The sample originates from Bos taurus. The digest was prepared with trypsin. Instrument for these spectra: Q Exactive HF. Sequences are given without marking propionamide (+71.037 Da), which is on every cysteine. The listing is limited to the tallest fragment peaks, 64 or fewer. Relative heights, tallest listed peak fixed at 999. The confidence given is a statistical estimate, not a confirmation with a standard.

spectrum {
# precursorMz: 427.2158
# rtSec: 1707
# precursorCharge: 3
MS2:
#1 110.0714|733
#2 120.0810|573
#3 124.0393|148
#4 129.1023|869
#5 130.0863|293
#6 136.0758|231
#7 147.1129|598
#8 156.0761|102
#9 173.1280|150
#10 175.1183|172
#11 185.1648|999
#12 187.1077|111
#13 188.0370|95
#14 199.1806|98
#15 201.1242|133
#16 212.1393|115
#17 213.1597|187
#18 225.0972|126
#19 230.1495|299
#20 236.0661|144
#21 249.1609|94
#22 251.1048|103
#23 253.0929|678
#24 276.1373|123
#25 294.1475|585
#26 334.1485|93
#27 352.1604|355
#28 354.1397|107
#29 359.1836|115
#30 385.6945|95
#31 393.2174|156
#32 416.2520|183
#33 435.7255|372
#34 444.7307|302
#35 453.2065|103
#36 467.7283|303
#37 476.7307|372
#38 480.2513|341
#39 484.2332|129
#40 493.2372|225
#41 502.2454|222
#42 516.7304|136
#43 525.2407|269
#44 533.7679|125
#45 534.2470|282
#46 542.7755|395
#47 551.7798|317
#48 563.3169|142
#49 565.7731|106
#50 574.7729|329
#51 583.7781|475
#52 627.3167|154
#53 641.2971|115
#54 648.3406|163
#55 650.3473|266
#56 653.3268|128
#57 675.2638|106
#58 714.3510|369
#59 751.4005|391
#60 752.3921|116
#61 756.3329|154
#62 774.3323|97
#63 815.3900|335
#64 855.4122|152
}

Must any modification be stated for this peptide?
Reportable modification: yes; oxidation on M10.

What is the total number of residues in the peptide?
11 residues long.

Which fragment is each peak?
immonium H at 110.0714 | immonium F at 120.0810 | y1-H2O at 129.1023 | y1-NH3 at 130.0863 | y1 at 147.1129 | a2 at 185.1648 | int(SV) at 187.1077 | b2 at 213.1597 | int(DH-CO) at 225.0972 | y2-CH4SO at 230.1495 | int(DH) at 253.0929 | y2-H2O at 276.1373 | y2 at 294.1475 | int(VDH) at 352.1604 | int(DHT) at 354.1397 | y3 at 393.2174 | y4-CH4SO at 416.2520 | y8-CH4SO(2+) at 444.7307 | int(VDHT) at 453.2065 | y8-H2O(2+) at 467.7283 | y8(2+) at 476.7307 | y4 at 480.2513 | y9-CH4SO(2+) at 502.2454 | y9-H2O(2+) at 525.2407 | y9(2+) at 534.2470 | y10-CH4SO(2+) at 551.7798 | y5-CH4SO at 563.3169 | y10-H2O(2+) at 574.7729 | y10(2+) at 583.7781 | y5 at 627.3167 | y6-CH4SO at 650.3473 | b6 at 653.3268 | y6 at 714.3510 | y7-CH4SO at 751.4005 | y7 at 815.3900

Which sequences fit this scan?
IVDHTSFSVM[+15.9949]K
P(correct): 99%

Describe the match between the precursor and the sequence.
The expected m/z is 427.2166, making the error -1.8 ppm.

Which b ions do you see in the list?
b2 and b6.

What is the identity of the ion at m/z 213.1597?
m/z 213.1597 is identified as b2, representing the first 2 residues (IV), charge 1+.

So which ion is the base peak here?
m/z: 185.1648 | Ion: a2 | Description: the first 2 residues (IV), charge 1+, minus CO